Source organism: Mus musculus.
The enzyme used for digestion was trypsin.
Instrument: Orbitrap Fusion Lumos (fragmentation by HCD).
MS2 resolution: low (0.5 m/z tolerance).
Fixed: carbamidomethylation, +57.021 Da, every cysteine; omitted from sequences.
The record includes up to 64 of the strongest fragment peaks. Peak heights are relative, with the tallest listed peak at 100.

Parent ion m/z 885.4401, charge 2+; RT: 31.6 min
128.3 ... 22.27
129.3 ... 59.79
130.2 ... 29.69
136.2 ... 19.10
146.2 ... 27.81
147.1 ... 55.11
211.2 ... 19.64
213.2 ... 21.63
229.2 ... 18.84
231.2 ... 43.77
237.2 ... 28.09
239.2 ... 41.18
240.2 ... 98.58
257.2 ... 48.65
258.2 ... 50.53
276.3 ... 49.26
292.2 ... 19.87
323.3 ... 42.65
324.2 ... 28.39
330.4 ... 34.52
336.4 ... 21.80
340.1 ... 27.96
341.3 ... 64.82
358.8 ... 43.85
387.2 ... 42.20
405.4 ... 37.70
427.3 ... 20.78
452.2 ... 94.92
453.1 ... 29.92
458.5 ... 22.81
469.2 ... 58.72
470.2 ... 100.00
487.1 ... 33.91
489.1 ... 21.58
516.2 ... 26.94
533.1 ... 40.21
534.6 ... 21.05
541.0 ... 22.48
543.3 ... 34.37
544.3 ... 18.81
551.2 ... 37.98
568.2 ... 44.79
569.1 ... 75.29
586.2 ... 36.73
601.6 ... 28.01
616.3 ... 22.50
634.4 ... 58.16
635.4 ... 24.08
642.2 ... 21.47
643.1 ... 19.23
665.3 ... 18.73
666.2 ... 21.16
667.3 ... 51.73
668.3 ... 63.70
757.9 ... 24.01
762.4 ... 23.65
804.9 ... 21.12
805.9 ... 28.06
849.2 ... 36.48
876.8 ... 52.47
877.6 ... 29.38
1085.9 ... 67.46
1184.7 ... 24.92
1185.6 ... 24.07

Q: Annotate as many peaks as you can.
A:
ion	m/z
y1	147.1
y2	276.3
y3	405.4
y4	533.1
y5	634.4
y6	762.4
y7	849.2
y9²⁺	543.3
y10	1184.7
b2	257.2
b4	487.1
b5	586.2
y4-NH3	516.2
y5-H2O	616.3
b2-H2O	239.2
b2-NH3	240.2
b3-H2O	340.1
b3-NH3	341.3
b4-NH3	470.2
b6-H2O	667.3
b6-NH3	668.3
a2	229.2
a3	330.4
parent-H2O²⁺	876.8
y5 iso1	635.4

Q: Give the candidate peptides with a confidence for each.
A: QQTEVVHVSQTQEEK
Probability: 99%

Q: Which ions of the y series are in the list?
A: y1, y2, y3, y4, y5, y6, y7, y9 and y10.

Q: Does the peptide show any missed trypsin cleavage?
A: It has none.

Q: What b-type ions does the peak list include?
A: b2, b4 and b5.

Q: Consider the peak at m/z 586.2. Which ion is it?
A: Identity of m/z 586.2: b5 - the first 5 residues (QQTEV), charge 1+.